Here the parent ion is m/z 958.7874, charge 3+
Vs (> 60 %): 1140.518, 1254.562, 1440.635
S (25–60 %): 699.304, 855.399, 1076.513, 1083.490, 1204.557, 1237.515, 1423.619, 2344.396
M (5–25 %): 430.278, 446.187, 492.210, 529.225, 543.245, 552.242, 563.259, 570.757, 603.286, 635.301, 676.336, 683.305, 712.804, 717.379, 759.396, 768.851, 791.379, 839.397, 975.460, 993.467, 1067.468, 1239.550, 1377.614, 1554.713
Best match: TFNEALDTTQTVIWNGPMGVFEM(ox)EK (good)
Modifications: oxidation on M23
Monoisotopic mass: 2873.3252 Da
Mass error: +5.3 ppm
Intensity explained: 74%
Backbone bonds with an ion: 12 of 24
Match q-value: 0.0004
From protein: Phosphoglycerate kinase 1, chloroplastic (PGK1, Q9LD57)
Measured neutral mass: 2873.340 Da
Peak identities: b4 at 492.210, y4 at 552.242, b5 at 563.259, y10++ at 570.757, b6 at 676.336, y5 at 699.304, y13-NH3++ at 768.851, b7 at 791.379, y7 at 855.399, b9-H2O at 975.460, b9 at 993.467, y10-CH4SO at 1076.513, y9 at 1083.490, y10 at 1140.518, b11-H2O at 1204.557, y11-NH3 at 1237.515, y11 at 1254.562, y12-NH3 at 1423.619, y12 at 1440.635

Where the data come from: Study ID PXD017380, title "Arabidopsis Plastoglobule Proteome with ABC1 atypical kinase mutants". Origin (species): Arabidopsis thaliana. Experimental condition: strain: Col-0; time: 2.5 weeks growth; medium: soil, 16 hour photoperiod. For digestion, trypsin was used. These spectra were measured on Q Exactive.